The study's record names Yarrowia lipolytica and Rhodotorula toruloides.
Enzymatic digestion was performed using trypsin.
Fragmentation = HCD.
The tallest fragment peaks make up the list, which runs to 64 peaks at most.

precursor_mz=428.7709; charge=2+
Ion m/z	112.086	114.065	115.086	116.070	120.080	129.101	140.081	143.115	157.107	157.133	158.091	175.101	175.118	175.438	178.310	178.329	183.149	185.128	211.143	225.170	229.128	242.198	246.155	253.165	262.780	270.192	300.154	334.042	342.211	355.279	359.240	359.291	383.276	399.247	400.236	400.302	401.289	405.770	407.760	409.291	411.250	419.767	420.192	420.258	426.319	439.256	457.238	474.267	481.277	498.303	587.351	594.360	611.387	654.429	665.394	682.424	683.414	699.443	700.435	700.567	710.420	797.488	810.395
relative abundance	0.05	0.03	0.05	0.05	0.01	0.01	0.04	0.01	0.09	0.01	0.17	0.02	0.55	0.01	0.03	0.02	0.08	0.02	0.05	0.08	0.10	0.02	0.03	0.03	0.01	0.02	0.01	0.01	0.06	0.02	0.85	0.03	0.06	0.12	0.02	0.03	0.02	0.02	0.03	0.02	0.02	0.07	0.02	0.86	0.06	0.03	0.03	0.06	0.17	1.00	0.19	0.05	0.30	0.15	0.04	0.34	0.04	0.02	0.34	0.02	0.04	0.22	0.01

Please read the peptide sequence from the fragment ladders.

The 2+ precursor at m/z 428.7709 corresponds to a neutral mass of 855.527 Da.

y series read C-terminus first; origin at water plus a proton (19.018):
y1 175.118: +156.100 = R
y2 246.155: +71.037 = A
y3 359.240: +113.085 = L/I
y4 474.267: +115.027 = D
y5 587.351: +113.084 = L/I
y6 700.435: +113.084 = L/I
The whole peptide (MH+) lies 156.10 above the last y ion, matching R

b ions in order from the N-terminus, measured from a proton (1.007):
b2 270.192: +269.185 = possibly L/I + R
b3 383.276: +113.084 = L/I
b4 498.303: +115.027 = D
b5 611.387: +113.084 = L/I
b6 682.424: +71.037 = A
From the final b ion to the whole peptide (MH+ minus water): 156.10 = R

Peptide: RLLDLAR | calculated mass: 855.529 Da. The masses do not tell L from I, so that choice is not read from the ladders.

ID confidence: 95%
Peaks accounted for: imm R-NH3 (112.086); y1-H2O (157.107); LA-CO internal (157.133); y1-NH3 (158.091); y1 (175.118); LA internal (185.128); y2-NH3 (229.128); a2 (242.198); y2 (246.155); b2-NH3 (253.165); b2 (270.192); DLA internal (300.154); y3-NH3 (342.211); a3 (355.279); y3 (359.240); b3 (383.276); parent-H2O(2+) (419.767); parent-NH3(2+) (420.258); y4-NH3 (457.238); y4 (474.267); b4-NH3 (481.277); b4 (498.303); y5 (587.351); b5-NH3 (594.360); b5 (611.387); a6 (654.429); b6-NH3 (665.394); b6 (682.424); y6-NH3 (683.414); y6 (700.435)